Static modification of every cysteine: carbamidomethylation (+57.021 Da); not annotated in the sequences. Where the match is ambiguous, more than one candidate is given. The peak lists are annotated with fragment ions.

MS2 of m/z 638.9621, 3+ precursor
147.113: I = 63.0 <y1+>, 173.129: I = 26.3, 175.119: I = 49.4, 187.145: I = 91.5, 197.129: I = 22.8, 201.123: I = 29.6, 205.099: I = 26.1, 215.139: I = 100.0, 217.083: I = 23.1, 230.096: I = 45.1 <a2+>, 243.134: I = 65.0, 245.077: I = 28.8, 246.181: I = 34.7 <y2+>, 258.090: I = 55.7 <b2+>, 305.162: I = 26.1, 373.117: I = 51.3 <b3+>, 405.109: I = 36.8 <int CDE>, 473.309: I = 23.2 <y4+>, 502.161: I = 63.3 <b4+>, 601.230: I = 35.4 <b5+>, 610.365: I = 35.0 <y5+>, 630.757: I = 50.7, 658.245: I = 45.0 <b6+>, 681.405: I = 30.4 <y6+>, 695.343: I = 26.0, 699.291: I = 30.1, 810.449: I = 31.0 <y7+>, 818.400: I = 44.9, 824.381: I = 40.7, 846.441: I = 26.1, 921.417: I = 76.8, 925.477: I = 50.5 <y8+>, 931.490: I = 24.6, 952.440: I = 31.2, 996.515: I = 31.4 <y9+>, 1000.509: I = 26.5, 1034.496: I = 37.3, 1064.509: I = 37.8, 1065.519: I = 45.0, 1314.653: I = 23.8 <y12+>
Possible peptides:
1. PCDEVGFNADEAHNIVK | almost certain
Precursor mass error: +3.5 ppm | Intensity explained: 40% | Bonds covered: 13 of 16 | Source protein: Dynein light chain Tctex-type 3 (Dynlt3, P56387) | Position in protein: 7-23 | Taxon: Mus musculus

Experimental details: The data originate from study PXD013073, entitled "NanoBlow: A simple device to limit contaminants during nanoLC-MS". Sample: Mus musculus. Recorded for this sample: material: brain tryptic digest; dose: 100 ng peptide injected. Digest: trypsin. Peptides were fragmented with HCD and the spectra were recorded on Q Exactive.